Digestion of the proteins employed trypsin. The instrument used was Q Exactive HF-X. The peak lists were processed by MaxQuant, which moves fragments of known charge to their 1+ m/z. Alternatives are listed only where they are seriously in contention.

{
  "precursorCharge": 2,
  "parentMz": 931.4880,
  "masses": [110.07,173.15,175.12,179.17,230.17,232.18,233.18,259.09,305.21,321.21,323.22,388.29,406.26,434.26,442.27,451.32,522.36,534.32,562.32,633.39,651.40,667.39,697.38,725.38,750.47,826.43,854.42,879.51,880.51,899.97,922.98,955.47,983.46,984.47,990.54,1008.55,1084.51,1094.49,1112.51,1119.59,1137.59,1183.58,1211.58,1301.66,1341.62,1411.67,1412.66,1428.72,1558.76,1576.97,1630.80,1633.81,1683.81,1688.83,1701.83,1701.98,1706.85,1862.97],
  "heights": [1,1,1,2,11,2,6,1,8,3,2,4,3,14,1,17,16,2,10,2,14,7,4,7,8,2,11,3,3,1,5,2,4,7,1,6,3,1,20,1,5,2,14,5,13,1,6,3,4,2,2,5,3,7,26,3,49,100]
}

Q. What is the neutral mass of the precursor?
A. 1860.961 Da [(m/z − 1.00728) × 2].

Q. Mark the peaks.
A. whole tag = 305.21 | a1 = 406.26 | b1 = 434.26 | y1 = 451.32 | y2 = 522.36 | a2 = 534.32 | b2 = 562.32 | y3-H2O = 633.39 | y3 = 651.40 | a3 = 697.38 | b3 = 725.38 | y4 = 750.47 | a4 = 826.43 | b4 = 854.42 | y5 = 879.51 | a5 = 955.47 | b5 = 983.46 | y6-H2O = 990.54 | y6 = 1008.55 | a6 = 1084.51 | b6-H2O = 1094.49 | b6 = 1112.51 | y7-H2O = 1119.59 | y7 = 1137.59 | a7 = 1183.58 | b7 = 1211.58 | y9 = 1428.72

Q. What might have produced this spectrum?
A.
1) [TMTpro]-EQYEEEVEAK[TMTpro]: very strong

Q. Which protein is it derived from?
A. Myosin-7B isoform X2 (MYH7B, A0A9F2N8N5), residues 1353 to 1362.

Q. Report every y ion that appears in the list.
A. y1, y2, y3, y4, y5, y6, y7 and y9.

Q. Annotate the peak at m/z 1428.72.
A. The m/z 1428.72 peak is y9, meaning the last 9 residues (QYEEEVEAK), charge 1+.